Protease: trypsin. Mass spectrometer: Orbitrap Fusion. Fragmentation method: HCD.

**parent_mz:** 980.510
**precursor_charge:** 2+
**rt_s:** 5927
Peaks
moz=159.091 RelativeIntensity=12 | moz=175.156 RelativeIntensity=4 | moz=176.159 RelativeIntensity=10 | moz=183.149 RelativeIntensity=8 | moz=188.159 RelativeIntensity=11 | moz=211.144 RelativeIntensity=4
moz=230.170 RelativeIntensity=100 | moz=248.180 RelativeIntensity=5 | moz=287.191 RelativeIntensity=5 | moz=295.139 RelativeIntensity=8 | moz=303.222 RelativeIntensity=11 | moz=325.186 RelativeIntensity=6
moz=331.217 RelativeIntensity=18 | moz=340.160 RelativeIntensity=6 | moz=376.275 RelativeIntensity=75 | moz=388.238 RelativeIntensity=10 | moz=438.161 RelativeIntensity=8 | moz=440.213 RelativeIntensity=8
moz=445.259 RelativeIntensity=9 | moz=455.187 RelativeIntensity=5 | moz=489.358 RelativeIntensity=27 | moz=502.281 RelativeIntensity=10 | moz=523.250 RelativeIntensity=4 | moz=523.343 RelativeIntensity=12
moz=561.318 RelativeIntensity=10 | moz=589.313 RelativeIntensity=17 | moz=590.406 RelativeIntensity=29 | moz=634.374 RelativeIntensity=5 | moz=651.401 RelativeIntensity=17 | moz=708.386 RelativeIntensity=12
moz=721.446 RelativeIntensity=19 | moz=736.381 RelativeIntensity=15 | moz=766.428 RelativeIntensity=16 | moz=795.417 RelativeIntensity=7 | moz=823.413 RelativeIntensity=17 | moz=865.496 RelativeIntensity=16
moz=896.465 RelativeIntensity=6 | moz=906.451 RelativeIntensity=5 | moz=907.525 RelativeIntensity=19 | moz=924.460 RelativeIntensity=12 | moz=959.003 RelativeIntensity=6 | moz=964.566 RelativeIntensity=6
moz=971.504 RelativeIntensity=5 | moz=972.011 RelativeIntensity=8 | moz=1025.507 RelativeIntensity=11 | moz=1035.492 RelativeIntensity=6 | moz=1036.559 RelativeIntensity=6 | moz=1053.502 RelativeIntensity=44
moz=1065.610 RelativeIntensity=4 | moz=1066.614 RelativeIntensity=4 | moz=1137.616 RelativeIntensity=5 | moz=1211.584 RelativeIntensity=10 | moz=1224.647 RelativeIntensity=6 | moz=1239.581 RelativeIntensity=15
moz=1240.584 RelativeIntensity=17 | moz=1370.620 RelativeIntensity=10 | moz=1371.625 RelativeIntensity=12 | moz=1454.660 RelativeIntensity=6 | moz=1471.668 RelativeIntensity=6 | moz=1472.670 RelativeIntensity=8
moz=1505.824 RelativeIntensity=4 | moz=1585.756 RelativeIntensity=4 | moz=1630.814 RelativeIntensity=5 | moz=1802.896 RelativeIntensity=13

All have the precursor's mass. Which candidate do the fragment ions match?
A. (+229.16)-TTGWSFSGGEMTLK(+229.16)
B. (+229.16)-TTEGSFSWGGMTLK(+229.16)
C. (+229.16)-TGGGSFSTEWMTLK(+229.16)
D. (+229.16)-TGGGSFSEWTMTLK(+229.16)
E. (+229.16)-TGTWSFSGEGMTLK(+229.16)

C, (+229.16)-TGGGSFSTEWMTLK(+229.16).

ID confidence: 90%
Matched peaks:
y1: 376.275
y2: 489.358
y3: 590.406
y4: 721.446
y5: 907.525
y6: 1036.559
y7: 1137.616
y8: 1224.647
b1: 331.217
b2: 388.238
b3: 445.259
b4: 502.281
b5: 589.313
b6: 736.381
b7: 823.413
b8: 924.460
b9: 1053.502
b10: 1239.581
b11: 1370.620
b12: 1471.668
b8-H2O: 906.451
b9-H2O: 1035.492
a1: 303.222
a5: 561.318
a6: 708.386
a7: 795.417
a8: 896.465
a9: 1025.507
a10: 1211.584
precursor-H2O++: 971.504
Imm-W: 159.091
cleaved tag: 230.170
precursor-H2O++ 13C: 972.011
b10 13C: 1240.584
b11 13C: 1371.625
b12 13C: 1472.670